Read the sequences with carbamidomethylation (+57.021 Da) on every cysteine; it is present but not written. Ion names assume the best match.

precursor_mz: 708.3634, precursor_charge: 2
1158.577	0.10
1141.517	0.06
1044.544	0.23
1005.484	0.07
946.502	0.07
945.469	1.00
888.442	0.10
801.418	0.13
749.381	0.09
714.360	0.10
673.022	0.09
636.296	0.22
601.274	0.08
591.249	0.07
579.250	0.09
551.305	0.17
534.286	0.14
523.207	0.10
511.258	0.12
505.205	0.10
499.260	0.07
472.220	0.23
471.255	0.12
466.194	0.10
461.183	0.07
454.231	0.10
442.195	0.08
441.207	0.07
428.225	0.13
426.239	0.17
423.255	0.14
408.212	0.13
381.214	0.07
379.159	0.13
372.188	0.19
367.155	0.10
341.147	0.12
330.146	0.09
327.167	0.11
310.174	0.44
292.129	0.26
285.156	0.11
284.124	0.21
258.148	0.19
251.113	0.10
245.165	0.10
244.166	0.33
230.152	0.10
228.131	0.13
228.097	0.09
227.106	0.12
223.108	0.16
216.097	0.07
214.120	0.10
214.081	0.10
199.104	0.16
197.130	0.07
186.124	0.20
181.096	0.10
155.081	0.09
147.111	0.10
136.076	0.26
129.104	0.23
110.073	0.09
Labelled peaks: 147.111 y1 | 310.174 y2 | 423.255 y3 | 801.418 y6 | 888.442 y7 | 945.469 y8 | 1044.544 y9 | 1158.577 y10 | 258.148 b3 | 372.188 b4 | 471.255 b5 | 129.104 y1-H2O | 534.286 y4-NH3 | 454.231 b5-NH3 | 511.258 b6-NH3 | 230.152 a3 | 285.156 GIN internal | 379.159 SYQ internal | 466.194 SSYQ internal | 136.076 Imm-Y
Putative peptide: SGINVGSSYQIYK
Match probability: 99%
Theoretical neutral mass: 1414.7092 Da
Precursor error: +2.1 ppm
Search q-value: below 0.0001

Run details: Sample origin: Oryctolagus cuniculus cuniculus. Conditions of this sample: strain: paternal line R; material: spermatozoa. Protein digestion was performed with trypsin. The peptides were measured on TripleTOF 5600.